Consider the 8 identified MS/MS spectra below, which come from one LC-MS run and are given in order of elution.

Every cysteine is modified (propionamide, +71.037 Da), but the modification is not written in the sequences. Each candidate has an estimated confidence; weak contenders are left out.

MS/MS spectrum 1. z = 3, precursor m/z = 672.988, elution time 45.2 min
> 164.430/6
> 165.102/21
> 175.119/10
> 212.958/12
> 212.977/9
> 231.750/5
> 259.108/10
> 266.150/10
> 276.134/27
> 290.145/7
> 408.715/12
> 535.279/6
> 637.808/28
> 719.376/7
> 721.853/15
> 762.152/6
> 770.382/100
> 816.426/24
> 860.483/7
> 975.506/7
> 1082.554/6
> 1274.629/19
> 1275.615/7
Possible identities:
1) FQSDPPAPSDDSIKIEDR, probability 0.90
Explained intensity: 66%; Backbone bonds with an ion: 8 of 17
Marked peaks: 175.119 -> y1, 259.108 -> b2-NH3, 266.150 -> internal-PPA, 276.134 -> b2, 290.145 -> y2, 637.808 -> y11^2, 721.853 -> y13^2, 770.382 -> y14^2, 860.483 -> y7, 975.506 -> y8, 1274.629 -> y11

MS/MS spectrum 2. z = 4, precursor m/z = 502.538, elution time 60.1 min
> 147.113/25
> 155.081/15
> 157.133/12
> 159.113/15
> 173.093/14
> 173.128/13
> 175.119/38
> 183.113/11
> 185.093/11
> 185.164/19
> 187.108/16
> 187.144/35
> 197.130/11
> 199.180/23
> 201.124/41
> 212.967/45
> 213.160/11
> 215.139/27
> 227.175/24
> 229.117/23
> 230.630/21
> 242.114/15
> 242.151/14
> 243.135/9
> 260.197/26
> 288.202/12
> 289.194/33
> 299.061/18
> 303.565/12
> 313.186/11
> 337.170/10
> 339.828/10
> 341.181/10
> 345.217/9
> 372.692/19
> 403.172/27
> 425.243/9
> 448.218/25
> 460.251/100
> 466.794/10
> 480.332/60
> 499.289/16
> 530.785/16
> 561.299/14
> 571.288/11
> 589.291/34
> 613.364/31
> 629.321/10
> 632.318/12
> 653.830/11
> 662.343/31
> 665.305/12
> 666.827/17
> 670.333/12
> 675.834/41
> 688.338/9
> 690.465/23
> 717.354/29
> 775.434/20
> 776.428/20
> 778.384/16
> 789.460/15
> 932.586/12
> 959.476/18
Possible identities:
1) LRPIPITASVEIQEPSTR, probability 0.90
Explained intensity: 28%; Backbone bonds with an ion: 8 of 17
Marked peaks: 175.119 -> y1, 230.630 -> y4^2, 289.194 -> b5^2, 460.251 -> y4, 480.332 -> b4, 571.288 -> y5-H2O, 589.291 -> y5, 690.465 -> b6, 717.354 -> y6, 959.476 -> y8

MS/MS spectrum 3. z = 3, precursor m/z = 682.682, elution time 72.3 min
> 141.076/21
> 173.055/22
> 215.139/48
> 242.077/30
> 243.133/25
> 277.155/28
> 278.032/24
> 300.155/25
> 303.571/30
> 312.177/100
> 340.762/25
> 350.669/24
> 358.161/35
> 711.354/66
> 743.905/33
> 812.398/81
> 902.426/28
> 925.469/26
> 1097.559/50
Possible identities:
1) DGSSGGVIYLATITGAGVDHR, probability 0.90
Explained intensity: 67%; Backbone bonds with an ion: 7 of 20
Marked peaks: 173.055 -> b2, 215.139 -> internal-TI, 242.077 -> b3-H2O, 277.155 -> internal-IY, 312.177 -> y2, 711.354 -> y7, 743.905 -> y14^2, 812.398 -> y8, 925.469 -> y9, 1097.559 -> y11

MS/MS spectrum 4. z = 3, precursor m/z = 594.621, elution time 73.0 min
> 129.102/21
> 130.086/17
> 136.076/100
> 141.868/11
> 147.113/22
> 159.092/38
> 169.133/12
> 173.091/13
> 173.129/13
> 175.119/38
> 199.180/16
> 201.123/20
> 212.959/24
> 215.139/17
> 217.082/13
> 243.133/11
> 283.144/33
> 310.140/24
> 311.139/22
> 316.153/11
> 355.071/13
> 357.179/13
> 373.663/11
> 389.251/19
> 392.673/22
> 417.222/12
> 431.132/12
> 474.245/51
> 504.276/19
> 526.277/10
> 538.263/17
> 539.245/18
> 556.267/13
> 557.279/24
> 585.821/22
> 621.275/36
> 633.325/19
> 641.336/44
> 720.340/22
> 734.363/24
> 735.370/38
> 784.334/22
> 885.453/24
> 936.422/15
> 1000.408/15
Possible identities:
1) QALQDLLSEYM[Oxidation]GNAGR, probability 0.90
Explained intensity: 41%; Backbone bonds with an ion: 7 of 15
Marked peaks: 136.076 -> imm(Y), 175.119 -> y1, 311.139 -> y6^2, 392.673 -> y7^2, 417.222 -> y4, 474.245 -> y5, 538.263 -> b5-H2O, 539.245 -> b5-NH3, 556.267 -> b5, 557.279 -> y6-CH4SO, 621.275 -> y6, 720.340 -> y7-CH4SO, 784.334 -> y7, 1000.408 -> y9

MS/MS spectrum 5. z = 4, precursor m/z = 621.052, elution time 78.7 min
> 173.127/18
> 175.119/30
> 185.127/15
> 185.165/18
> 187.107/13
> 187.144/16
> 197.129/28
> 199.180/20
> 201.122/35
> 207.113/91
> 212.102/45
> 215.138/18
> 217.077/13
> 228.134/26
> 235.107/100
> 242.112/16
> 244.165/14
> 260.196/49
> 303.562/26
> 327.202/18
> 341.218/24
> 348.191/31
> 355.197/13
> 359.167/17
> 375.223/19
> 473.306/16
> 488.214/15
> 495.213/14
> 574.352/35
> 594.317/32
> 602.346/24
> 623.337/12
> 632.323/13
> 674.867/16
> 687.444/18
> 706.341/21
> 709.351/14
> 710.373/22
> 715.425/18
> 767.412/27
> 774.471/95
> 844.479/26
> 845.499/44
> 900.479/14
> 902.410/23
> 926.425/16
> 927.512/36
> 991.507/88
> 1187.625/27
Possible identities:
1) AYIPNFESGSNNPVM[Oxidation]EINLDLK, probability 0.90
Explained intensity: 43%; Backbone bonds with an ion: 9 of 21
Marked peaks: 207.113 -> a2, 235.107 -> b2, 260.196 -> y2, 341.218 -> internal-INL, 348.191 -> b3, 359.167 -> internal-PNF, 375.223 -> y3, 488.214 -> internal-PNFE, 594.317 -> y10^2, 602.346 -> y5, 715.425 -> y6, 844.479 -> y7, 927.512 -> y8-CH4SO, 991.507 -> y8, 1187.625 -> y10

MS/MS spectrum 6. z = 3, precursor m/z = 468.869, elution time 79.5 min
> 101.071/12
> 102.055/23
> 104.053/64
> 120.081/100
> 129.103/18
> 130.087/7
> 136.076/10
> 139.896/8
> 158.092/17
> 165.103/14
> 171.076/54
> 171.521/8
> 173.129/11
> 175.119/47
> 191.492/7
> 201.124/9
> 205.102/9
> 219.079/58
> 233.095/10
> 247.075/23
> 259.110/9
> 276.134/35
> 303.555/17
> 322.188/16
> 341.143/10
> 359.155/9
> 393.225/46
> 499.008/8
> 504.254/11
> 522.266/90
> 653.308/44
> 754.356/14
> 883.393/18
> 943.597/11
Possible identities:
1) DMFQETMEAFR, probability 0.99
Explained intensity: 77%; Backbone bonds with an ion: 8 of 10
Marked peaks: 101.071 -> imm(Q), 102.055 -> imm(E), 104.053 -> imm(M), 120.081 -> imm(F), 158.092 -> y1-NH3, 175.119 -> y1, 205.102 -> internal-TM-CO, 219.079 -> a2, 233.095 -> internal-TM, 247.075 -> b2, 276.134 -> internal-FQ, 322.188 -> y2, 341.143 -> internal-QET-H2O, 359.155 -> internal-QET, 393.225 -> y3, 504.254 -> y4-H2O, 522.266 -> y4, 653.308 -> y5, 754.356 -> y6, 883.393 -> y7

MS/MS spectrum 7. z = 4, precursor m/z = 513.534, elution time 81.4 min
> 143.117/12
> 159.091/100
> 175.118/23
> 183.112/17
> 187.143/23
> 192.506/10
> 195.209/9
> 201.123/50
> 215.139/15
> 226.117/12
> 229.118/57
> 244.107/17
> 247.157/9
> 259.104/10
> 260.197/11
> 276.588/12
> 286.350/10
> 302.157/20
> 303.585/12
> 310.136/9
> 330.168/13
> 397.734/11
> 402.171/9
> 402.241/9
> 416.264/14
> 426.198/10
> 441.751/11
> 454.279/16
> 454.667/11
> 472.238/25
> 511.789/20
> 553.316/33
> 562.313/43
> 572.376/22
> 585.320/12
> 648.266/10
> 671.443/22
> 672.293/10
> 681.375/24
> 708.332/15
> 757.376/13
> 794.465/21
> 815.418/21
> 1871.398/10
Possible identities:
1) DKLDLETLTDILQHQIR, probability 0.99
Explained intensity: 34%; Backbone bonds with an ion: 11 of 16
Marked peaks: 175.118 -> y1, 226.117 -> b2-H2O, 330.168 -> internal-LTD, 397.734 -> y6^2, 416.264 -> y3, 454.279 -> y7^2, 472.238 -> b4, 511.789 -> y8^2, 553.316 -> y4, 562.313 -> y9^2, 585.320 -> b5, 681.375 -> y5, 794.465 -> y6, 815.418 -> b7

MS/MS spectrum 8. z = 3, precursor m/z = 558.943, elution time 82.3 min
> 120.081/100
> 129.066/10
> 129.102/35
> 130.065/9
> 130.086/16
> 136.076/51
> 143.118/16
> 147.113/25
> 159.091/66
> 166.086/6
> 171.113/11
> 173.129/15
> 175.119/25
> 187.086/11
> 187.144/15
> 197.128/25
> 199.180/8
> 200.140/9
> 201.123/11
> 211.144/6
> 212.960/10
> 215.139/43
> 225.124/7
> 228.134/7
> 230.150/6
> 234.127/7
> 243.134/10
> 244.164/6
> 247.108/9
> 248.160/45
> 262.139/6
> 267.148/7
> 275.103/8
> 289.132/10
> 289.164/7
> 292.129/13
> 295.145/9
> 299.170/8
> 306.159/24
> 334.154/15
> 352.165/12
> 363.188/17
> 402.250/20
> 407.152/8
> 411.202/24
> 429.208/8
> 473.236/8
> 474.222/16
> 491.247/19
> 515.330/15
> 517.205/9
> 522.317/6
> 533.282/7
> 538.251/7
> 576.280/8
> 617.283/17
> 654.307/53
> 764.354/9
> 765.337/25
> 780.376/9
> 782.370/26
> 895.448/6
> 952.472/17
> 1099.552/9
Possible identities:
1) EIWFFGLQYQDTK, probability 0.99
Explained intensity: 72%; Backbone bonds with an ion: 11 of 12
Marked peaks: 120.081 -> imm(F), 129.102 -> y1-H2O, 130.086 -> y1-NH3, 136.076 -> imm(Y), 143.118 -> internal-GL-CO, 147.113 -> y1, 159.091 -> imm(W), 171.113 -> internal-GL, 215.139 -> a2, 225.124 -> b2-H2O, 230.150 -> y2-H2O, 243.134 -> b2, 248.160 -> y2, 267.148 -> internal-FF-CO, 292.129 -> internal-QY, 295.145 -> internal-FF, 299.170 -> internal-GLQ, 306.159 -> internal-WF-CO, 334.154 -> internal-WF, 352.165 -> internal-FFG, 363.188 -> y3, 411.202 -> b3-H2O, 429.208 -> b3, 473.236 -> y4-H2O, 474.222 -> y4-NH3, 491.247 -> y4, 576.280 -> b4, 654.307 -> y5, 764.354 -> y6-H2O, 765.337 -> y6-NH3, 780.376 -> b6, 782.370 -> y6, 895.448 -> y7, 952.472 -> y8, 1099.552 -> y9

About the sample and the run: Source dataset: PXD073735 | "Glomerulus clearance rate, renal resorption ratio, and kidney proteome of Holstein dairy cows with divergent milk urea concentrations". Species: Bos taurus. Sample conditions: strain: German Holstein; material: kidney cortex and medulla; medium: total mixed ration, 15% crude protein. The digesting enzyme was trypsin. Instrument | Q Exactive HF.